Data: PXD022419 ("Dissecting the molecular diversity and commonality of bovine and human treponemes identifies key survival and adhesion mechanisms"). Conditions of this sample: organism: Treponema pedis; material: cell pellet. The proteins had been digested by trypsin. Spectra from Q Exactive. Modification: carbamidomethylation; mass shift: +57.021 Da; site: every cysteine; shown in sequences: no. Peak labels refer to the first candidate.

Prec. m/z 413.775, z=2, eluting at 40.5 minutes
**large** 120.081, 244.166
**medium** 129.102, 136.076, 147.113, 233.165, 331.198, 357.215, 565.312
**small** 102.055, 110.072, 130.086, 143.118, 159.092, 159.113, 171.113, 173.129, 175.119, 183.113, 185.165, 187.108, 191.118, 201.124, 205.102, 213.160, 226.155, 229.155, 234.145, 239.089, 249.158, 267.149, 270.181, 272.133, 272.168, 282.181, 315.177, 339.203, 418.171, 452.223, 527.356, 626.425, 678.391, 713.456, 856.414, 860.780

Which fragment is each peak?
y1 147.113, y2 244.166, y5 527.356, y6 626.425, y7 713.456, b2 201.124, y1-H2O 129.102, y1-NH3 130.086, y2-H2O 226.155, b2-H2O 183.113, b3-H2O 282.181, a2 173.129, int. VIG 270.181, int. SVIG 357.215

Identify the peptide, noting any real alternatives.
1. ISVIGIPK | 99%

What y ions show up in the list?
y1, y2, y5, y6 and y7.

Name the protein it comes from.
ATP-dependent 6-phosphofructokinase (pfk, S6A5C1, Treponema pedis), residues 199 to 206.

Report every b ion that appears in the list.
b2.

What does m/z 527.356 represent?
m/z 527.356 is due to y5, that is, the last 5 residues (IGIPK), charge 1+.